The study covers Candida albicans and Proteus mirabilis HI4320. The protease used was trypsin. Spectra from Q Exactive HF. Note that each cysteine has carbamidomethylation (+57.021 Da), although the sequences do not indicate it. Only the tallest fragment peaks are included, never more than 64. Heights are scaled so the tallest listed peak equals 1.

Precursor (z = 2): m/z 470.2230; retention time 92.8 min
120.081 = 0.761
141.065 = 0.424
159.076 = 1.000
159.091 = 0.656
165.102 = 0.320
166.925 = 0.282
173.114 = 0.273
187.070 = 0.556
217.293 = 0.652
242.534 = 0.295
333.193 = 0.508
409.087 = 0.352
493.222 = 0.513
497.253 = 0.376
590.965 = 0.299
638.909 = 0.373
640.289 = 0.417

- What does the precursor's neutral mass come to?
  Neutral mass: 938.431 Da; formula: (m/z − 1.00728) × 2.

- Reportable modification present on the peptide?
  No, none.

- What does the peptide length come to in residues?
  7 residues.

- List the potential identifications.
  DALFCWK 99%

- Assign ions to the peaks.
  a2 159.076; imm. F 120.081; imm. W 159.091; b2 187.070; y3 493.222; y2 333.193; y4 640.289